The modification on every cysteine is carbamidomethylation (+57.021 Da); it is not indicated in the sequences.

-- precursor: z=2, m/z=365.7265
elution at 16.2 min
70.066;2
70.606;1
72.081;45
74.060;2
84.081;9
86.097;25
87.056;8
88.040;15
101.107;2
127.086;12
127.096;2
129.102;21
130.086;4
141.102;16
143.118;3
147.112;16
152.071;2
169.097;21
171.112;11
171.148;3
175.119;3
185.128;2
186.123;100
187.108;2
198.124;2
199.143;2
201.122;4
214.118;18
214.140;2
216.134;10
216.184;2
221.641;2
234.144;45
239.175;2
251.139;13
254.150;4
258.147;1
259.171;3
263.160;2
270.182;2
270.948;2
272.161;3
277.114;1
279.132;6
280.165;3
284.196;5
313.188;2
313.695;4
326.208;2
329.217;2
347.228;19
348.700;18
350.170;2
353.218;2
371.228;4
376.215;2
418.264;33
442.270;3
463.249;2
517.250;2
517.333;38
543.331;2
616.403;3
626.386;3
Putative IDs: {"NVVALSK": "99%"}
PTMs: none | Formula: C32H59N9O10 | Error: -0.1 ppm | Cleavages seen: 6 of 6 | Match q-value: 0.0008 | Protein: Isochorismatase-like domain-containing protein (ASPBRDRAFT_66469, A0A1L9UFA3) | Protein positions: 39-45 | Precursor neutral mass: 729.438 Da | Stretches of unproven order: none
Labelled peaks: y(1) at 147.112 | y(2) at 234.144 | y(3) at 347.228 | y(4) at 418.264 | y(5) at 517.333 | y(5)(2+) at 259.171 | y(6) at 616.403 | b(2) at 214.118 | b(3) at 313.188 | y(1)-H2O at 129.102 | y(1)-NH3 at 130.086 | y(2)-H2O at 216.134 | y(3)-H2O at 329.217 | y(4)-NH3(2+) at 201.122 | a(1) at 87.056 | a(2) at 186.123 | internal VA-CO at 143.118 | internal VA at 171.112 | internal VV-CO at 171.148 | internal AL at 185.128 | internal VV at 199.143 | internal ALS-H2O at 254.150 | internal VVA at 270.182 | internal ALS at 272.161 | internal VAL at 284.196 | internal VALS at 371.228 | imm. V at 72.081 | imm. K-NH3 at 84.081 | imm. L/I at 86.097 | imm. K at 101.107

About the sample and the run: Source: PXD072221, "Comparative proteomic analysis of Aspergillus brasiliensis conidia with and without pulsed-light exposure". The sample was sourced from Aspergillus brasiliensis CBS 101740. Enzyme used for proteolysis: trypsin. The mass spectrometer used for acquisition was Q Exactive HF.